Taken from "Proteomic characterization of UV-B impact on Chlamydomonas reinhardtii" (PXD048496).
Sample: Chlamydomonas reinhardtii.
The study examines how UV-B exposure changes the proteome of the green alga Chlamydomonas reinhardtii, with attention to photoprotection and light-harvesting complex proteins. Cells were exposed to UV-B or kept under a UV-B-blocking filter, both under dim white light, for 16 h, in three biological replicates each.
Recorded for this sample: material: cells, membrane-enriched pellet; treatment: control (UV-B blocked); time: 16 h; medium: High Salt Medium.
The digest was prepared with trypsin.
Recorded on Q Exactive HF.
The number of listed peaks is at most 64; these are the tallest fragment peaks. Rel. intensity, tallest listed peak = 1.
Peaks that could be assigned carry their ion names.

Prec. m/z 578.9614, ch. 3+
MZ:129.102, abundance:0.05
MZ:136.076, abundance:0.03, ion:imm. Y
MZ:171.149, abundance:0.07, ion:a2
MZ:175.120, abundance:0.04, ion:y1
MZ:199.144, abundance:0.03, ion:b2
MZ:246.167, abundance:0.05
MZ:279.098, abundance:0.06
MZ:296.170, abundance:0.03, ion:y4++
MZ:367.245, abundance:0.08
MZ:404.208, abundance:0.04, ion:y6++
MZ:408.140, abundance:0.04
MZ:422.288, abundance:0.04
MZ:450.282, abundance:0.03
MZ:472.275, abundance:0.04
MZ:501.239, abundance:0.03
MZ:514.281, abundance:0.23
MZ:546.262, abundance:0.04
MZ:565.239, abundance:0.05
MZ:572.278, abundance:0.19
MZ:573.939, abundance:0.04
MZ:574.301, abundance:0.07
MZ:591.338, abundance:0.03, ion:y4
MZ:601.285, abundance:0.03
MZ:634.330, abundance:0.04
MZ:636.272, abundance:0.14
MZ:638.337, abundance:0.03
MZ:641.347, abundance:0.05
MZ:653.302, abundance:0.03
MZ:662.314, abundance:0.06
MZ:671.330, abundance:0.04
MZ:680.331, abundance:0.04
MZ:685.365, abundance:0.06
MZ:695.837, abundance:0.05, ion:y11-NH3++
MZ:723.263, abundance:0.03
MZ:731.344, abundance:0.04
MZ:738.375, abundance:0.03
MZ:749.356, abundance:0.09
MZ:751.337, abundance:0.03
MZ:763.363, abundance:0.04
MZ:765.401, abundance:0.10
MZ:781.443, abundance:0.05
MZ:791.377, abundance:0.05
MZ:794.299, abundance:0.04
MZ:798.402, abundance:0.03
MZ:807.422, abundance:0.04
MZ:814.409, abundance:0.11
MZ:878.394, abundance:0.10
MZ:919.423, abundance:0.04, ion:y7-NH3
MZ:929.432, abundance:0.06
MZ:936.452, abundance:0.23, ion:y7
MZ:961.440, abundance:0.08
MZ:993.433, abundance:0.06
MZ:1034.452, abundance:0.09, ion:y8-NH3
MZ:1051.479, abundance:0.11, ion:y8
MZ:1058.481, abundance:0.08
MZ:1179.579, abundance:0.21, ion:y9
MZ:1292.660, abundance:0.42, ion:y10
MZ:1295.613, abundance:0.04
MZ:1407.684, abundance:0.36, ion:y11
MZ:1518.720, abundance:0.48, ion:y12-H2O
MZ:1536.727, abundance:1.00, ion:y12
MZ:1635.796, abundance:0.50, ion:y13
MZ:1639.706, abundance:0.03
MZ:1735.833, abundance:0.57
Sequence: VVEDLKDESEPYRR - 0.99
Modified residues: none
Formula: C74H119N21O27
Calculated mass: 1733.8584 Da
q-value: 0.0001
Protein match: Uncharacterized protein (CHLRE_12g494100v5, A0A2K3D1T9)
Neutral mass: 1733.862 Da
Stretches of unproven order: S9-E10, P11-R13